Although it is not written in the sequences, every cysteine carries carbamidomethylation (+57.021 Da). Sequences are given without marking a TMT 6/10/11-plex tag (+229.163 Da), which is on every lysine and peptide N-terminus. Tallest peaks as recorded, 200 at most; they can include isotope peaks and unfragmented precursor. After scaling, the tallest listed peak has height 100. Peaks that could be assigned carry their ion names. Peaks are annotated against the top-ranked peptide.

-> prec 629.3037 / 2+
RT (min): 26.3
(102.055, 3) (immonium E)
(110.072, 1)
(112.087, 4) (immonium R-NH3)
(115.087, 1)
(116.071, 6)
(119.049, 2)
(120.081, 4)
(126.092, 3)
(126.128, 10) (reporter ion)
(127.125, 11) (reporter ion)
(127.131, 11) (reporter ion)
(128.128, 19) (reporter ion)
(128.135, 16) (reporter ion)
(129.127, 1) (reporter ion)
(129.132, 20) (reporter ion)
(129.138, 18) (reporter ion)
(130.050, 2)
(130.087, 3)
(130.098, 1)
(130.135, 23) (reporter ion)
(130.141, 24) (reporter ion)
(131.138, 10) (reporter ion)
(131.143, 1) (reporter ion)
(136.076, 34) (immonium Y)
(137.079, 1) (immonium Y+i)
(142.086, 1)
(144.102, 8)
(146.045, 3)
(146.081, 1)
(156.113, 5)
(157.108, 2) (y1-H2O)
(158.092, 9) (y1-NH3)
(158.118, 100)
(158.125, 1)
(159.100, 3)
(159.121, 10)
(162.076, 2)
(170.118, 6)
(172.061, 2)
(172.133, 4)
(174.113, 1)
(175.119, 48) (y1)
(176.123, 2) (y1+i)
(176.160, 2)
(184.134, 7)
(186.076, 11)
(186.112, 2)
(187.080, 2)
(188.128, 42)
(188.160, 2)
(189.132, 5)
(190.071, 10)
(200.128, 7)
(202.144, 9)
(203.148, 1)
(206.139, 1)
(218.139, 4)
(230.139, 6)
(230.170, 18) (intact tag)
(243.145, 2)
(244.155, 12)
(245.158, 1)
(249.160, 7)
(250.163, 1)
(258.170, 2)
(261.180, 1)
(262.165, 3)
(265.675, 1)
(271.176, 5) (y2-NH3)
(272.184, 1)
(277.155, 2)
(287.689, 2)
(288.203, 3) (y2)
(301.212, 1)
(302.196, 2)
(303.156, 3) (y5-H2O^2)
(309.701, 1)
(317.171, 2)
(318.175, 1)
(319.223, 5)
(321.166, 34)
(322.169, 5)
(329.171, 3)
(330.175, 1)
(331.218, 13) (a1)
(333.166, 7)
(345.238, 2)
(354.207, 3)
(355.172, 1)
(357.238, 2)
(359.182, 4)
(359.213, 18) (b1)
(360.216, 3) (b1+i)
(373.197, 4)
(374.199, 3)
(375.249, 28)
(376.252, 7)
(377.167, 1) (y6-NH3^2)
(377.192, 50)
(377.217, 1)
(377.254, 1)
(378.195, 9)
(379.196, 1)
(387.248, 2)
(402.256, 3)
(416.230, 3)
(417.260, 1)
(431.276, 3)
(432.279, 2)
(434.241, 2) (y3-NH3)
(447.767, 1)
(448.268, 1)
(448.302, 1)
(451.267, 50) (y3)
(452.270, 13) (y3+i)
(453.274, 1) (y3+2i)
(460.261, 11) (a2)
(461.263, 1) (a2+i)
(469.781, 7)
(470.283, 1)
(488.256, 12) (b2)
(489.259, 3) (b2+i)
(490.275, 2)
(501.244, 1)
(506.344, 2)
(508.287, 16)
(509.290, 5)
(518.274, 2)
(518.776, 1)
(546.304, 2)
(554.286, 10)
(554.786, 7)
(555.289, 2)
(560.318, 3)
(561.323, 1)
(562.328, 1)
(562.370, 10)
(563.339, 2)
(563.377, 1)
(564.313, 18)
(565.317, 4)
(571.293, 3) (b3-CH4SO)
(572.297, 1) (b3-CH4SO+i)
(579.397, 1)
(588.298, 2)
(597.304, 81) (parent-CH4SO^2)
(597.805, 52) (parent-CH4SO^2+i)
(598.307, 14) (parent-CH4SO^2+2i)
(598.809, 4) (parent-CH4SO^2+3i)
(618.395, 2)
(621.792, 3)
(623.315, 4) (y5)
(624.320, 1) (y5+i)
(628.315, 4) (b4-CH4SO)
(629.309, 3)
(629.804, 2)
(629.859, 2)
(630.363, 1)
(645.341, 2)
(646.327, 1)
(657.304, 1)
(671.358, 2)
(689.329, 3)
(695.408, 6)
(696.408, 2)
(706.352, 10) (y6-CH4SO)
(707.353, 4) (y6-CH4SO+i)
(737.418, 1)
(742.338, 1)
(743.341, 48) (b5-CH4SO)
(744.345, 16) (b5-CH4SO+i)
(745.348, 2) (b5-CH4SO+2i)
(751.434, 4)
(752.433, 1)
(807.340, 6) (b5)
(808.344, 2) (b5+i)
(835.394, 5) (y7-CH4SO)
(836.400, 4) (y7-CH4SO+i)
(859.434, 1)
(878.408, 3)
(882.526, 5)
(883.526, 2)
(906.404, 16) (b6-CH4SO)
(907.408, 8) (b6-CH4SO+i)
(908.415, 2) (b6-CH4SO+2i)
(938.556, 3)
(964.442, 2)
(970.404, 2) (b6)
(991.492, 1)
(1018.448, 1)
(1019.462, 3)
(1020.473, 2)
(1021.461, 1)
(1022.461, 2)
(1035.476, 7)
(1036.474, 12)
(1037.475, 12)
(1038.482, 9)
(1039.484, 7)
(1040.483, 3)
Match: EEM[Oxidation]GDYIR
Confidence: very high
Elemental formula: C50[13C]4H85N12[15N]O19S
Theoretical neutral mass: 1256.5910 Da
Mass error: +1.5 ppm
Intensity explained: 49%
Backbone bonds with an ion: 6 of 7
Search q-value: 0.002
From protein: Coiled-coil domain-containing protein 93 (Ccdc93, Q7TQK5)
Residues: 132-139
Order taken from the database: G4-D5

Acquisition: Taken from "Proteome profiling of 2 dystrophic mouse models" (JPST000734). The sample was obtained from Mus musculus. Sample conditions: strain: C57BL/6 background; material: tibialis anterior muscle; health: mixed: healthy and Duchenne muscular dystrophy models; time: 16 weeks of age; multiplexed genotypes: wild type, mdx, mdx52 (3 mice each); fraction: IEF fraction 20. Enzyme: trypsin. Spectra were acquired by HCD fragmentation; the instrument was Q Exactive.